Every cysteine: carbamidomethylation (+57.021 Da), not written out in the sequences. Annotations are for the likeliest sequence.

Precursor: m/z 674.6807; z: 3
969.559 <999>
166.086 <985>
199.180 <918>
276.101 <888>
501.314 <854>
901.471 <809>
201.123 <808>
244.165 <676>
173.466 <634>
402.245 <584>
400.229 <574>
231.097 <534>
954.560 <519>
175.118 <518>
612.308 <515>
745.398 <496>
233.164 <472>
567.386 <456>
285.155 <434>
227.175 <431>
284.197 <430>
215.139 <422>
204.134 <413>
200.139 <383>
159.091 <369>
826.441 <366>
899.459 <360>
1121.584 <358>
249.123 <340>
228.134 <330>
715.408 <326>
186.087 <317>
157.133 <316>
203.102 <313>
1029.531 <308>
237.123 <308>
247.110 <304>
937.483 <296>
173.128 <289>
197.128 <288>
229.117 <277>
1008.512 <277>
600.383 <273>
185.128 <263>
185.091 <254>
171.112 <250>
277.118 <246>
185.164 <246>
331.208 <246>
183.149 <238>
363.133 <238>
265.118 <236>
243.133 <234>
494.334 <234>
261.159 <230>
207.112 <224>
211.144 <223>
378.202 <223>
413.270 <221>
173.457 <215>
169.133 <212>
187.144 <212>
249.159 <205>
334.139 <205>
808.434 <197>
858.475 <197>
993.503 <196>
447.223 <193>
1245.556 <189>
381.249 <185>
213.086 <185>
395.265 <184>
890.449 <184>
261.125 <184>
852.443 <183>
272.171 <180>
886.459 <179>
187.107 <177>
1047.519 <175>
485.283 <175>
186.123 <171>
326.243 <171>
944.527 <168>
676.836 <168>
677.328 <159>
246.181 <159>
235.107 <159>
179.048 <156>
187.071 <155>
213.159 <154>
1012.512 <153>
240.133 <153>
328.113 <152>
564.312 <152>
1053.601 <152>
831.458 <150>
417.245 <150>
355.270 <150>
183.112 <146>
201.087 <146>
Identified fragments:
501.31  y(5)
901.47  y(9)
402.25  y(4)
175.12  y(1)
233.16  a(2)
826.44  y(8)-H2O
715.41  y(7)
1029.53  y(10)
600.38  y(6)
331.21  y(3)
261.16  b(2)
993.50  b(9)
447.22  b(4)
1012.51  y(10)-NH3
Peptide call: LFGEFLTNAQGEDVVAGVR (prob. 99%)
PTMs: none; Backbone bonds with an ion: 10 of 18; Observed mass: 2021.020 Da; Order not shown by the fragments: L1-F2, G3-E4, F5-A9, G11-E12, G17-V18

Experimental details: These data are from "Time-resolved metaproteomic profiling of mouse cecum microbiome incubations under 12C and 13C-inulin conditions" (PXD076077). Digest: trypsin. Instrument: Orbitrap Fusion; fragmentation: HCD.